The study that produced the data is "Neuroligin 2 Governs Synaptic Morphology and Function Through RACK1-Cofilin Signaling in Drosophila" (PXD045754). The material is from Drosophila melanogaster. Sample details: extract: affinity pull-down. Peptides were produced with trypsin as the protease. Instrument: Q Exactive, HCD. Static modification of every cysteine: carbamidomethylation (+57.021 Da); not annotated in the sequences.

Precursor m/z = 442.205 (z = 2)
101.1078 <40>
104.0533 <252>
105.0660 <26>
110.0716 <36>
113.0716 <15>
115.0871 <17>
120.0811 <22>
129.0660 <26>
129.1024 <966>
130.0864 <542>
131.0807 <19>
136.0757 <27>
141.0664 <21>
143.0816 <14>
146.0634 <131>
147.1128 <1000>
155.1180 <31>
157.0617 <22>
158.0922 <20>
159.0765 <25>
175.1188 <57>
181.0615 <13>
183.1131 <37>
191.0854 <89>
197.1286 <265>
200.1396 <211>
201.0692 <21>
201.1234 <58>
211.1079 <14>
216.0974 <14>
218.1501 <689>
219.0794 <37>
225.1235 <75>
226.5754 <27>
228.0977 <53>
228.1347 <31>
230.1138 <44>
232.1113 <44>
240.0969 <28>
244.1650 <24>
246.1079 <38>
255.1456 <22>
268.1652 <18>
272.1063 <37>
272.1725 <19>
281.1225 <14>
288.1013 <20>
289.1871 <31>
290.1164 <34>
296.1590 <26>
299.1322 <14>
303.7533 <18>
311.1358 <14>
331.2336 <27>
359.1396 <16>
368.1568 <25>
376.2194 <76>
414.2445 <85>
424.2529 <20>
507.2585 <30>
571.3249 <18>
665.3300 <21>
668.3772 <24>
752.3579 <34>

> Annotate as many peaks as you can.
147.1128 [y1]; 218.1501 [y2]; 289.1871 [y3]; 376.2194 [y4]; 507.2585 [y5]; 665.3300 [y7]; 752.3579 [y8]; 219.0794 [b2]; 129.1024 [y1-H2O]; 130.0864 [y1-NH3]; 200.1396 [y2-H2O]; 201.1234 [y2-NH3]; 201.0692 [b2-H2O]; 288.1013 [b3-H2O]; 359.1396 [b4-H2O]; 191.0854 [a2]; 115.0871 [int AA-CO]; 131.0807 [int SA-CO]; 141.0664 [int SA-H2O]; 143.0816 [int AA]; 159.0765 [int SA]; 228.0977 [int SSA-H2O]; 230.1138 [int SAA]; 246.1079 [int SSA]; 272.1063 [int SAM-H2O]; 290.1164 [int SAM]; 101.1078 [imm(K)]; 104.0533 [imm(M)]

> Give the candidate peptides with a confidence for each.
MSSAMSAAK, 99%